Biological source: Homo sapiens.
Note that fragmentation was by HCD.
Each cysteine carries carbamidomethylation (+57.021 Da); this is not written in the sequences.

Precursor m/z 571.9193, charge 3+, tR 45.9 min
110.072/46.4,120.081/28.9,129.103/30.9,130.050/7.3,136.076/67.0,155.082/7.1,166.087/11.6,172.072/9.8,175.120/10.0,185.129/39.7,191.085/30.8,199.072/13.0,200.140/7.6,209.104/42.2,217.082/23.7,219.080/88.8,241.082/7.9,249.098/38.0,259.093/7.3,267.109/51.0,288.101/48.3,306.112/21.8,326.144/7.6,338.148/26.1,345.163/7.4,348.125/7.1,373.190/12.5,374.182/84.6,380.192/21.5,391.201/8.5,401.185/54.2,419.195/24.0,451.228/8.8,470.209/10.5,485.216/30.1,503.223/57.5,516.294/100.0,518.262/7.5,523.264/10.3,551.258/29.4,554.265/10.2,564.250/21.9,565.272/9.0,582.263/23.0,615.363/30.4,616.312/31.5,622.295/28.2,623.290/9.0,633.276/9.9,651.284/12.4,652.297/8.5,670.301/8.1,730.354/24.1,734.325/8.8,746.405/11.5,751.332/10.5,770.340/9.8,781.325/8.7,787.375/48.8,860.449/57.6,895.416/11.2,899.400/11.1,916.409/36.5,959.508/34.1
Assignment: M[+15.9949]ASIYSEEGNIEHAF (0.99)
Elemental formula: C74H108N18O27S | Explained intensity: 68% | Precursor neutral mass: 1712.736 Da | Order taken from the database: M1-A2, S6-E7, H13-A14
Assigned peaks:
110.072/46.4 = imm(H),120.081/28.9 = imm(F),129.103/30.9 = ?,130.050/7.3 = ?,136.076/67.0 = imm(Y),155.082/7.1 = b2-CH4SO,166.087/11.6 = y1,172.072/9.8 = internal GN,175.120/10.0 = ?,185.129/39.7 = ?,191.085/30.8 = a2,199.072/13.0 = internal SE-H2O,200.140/7.6 = ?,209.104/42.2 = internal HA,217.082/23.7 = internal SE,219.080/88.8 = b2,241.082/7.9 = internal EE-H2O,249.098/38.0 = internal EH-H2O,259.093/7.3 = internal EE,267.109/51.0 = internal EH,288.101/48.3 = b3-H2O,306.112/21.8 = b3,326.144/7.6 = ?,338.148/26.1 = internal EHA,345.163/7.4 = ?,348.125/7.1 = ?,373.190/12.5 = ?,374.182/84.6 = y3,380.192/21.5 = internal IEH,391.201/8.5 = a4,401.185/54.2 = b4-H2O,419.195/24.0 = b4,451.228/8.8 = internal IEHA,470.209/10.5 = ?,485.216/30.1 = y4-H2O,503.223/57.5 = y4,516.294/100.0 = ?,518.262/7.5 = b5-CH4SO,523.264/10.3 = ?,551.258/29.4 = ?,554.265/10.2 = a5,564.250/21.9 = b5-H2O,565.272/9.0 = ?,582.263/23.0 = b5,615.363/30.4 = ?,616.312/31.5 = y5,622.295/28.2 = ?,623.290/9.0 = ?,633.276/9.9 = ?,651.284/12.4 = b6-H2O,652.297/8.5 = ?,670.301/8.1 = ?,730.354/24.1 = y6,734.325/8.8 = ?,746.405/11.5 = ?,751.332/10.5 = ?,770.340/9.8 = y7-NH3,781.325/8.7 = ?,787.375/48.8 = y7,860.449/57.6 = ?,895.416/11.2 = ?,899.400/11.1 = y8-NH3,916.409/36.5 = y8,959.508/34.1 = ?